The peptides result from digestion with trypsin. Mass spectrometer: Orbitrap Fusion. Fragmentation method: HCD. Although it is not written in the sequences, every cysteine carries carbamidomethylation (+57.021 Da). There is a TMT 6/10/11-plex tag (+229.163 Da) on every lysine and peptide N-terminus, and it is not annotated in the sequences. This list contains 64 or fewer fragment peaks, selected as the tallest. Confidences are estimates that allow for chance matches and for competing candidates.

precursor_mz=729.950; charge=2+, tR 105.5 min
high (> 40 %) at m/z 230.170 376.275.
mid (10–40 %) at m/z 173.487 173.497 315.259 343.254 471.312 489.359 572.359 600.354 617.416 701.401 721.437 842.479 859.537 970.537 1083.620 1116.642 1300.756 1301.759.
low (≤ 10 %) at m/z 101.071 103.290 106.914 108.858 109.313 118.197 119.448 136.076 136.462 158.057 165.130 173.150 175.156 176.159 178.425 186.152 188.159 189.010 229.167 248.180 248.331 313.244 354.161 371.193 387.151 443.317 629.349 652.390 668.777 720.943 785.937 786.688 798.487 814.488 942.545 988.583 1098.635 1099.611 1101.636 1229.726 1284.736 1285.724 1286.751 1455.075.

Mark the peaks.
101.071 -> immonium Q | 230.170 -> intact tag | 315.259 -> a(1) | 343.254 -> b(1) | 371.193 -> EIQ internal | 376.275 -> y(1) | 387.151 -> QEE internal | 443.317 -> a(2) | 471.312 -> b(2) | 489.359 -> y(2) | 572.359 -> a(3) | 600.354 -> b(3) | 617.416 -> y(3) | 720.943 -> parent-18^2+ | 721.437 -> parent-17^2+ | 814.488 -> a(5) | 842.479 -> b(5) | 859.537 -> y(5) | 942.545 -> a(6) | 970.537 -> b(6) | 988.583 -> y(6) | 1083.620 -> b(7) | 1098.635 -> y(7)-18 | 1099.611 -> y(7)-17 | 1116.642 -> y(7)

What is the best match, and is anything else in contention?
LQEEIQLK, probability 98%

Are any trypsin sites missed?
None.

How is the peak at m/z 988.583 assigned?
The peak at m/z 988.583 is the ion y(6), which here means the last 6 residues (EEIQLK), charge 1+.